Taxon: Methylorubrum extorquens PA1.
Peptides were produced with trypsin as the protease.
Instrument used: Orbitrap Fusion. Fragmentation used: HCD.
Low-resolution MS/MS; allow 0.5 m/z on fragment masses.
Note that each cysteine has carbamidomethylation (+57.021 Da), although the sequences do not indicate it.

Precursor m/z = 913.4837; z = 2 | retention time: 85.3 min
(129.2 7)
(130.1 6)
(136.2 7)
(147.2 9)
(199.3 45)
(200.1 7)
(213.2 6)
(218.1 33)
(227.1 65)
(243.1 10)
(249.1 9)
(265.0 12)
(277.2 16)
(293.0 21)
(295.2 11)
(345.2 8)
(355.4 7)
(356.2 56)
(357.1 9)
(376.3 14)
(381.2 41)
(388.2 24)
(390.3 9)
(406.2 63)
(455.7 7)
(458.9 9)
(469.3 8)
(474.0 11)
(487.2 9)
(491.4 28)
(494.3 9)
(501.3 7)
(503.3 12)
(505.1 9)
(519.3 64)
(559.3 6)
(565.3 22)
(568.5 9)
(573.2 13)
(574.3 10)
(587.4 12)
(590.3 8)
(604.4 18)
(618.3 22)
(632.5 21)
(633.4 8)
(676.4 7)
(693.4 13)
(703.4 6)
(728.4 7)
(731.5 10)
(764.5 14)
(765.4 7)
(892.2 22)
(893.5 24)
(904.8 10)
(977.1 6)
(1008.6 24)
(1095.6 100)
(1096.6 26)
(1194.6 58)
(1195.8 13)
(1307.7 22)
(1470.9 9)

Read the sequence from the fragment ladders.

Precursor m/z 913.4837 at 2+ works out to 1824.953 Da neutral mass.

y ladder, starting at 19.018 for water plus a proton, read from the C-terminus:
y1 147.2: +128.2 = K/Q
y2 218.1: +70.9 = A
y3 381.2: +163.1 = Y
y4 494.3: +113.1 = L/I
y5 565.3: +71.0 = A
y6 693.4: +128.1 = K/Q
y7 764.5: +71.1 = A
y8 893.5: +129.0 = E
y9 1008.6: +115.1 = D
y10 1095.6: +87.0 = S
y11 1194.6: +99.0 = V
y12 1307.7: +113.1 = L/I
y13 1470.9: +163.2 = Y
Mass difference, last y ion to MH+: 355.1 = an unassigned stretch

b ladder, starting at 1.007 for a proton, read from the N-terminus:
b2 227.1: +226.1 = a gap that could be E + P, or L/I + L/I
b3 356.2: +129.1 = E
b4 519.3: +163.1 = Y
b5 632.5: +113.2 = L/I
b6 731.5: +99.0 = V

The steps fix <gap 226.1>EYLVSDEA(K/Q)ALYA(K/Q), where a mass stands for residues that they leave open. Read L as L or I.

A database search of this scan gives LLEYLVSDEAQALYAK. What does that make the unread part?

226.1 Da is LL, whose residues add up to 226.168.
The whole peptide comes to 1824.951 Da, against 1824.953 measured.

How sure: high
Matched peaks:
147.2  y1
218.1  y2
381.2  y3
494.3  y4
565.3  y5
693.4  y6
764.5  y7
893.5  y8
1008.6  y9
505.1  y9++
1095.6  y10
1194.6  y11
1307.7  y12
1470.9  y13
227.1  b2
356.2  b3
519.3  b4
632.5  b5
731.5  b6
129.2  y1-H2O
676.4  y6-NH3
501.3  b4-H2O
199.3  a2
491.4  a4
604.4  a5
703.4  a6
904.8  prec-H2O++
136.2  immonium Y
357.1  b3 isotope
633.4  b5 isotope
765.4  y7 isotope
1096.6  y10 isotope
1195.8  y11 isotope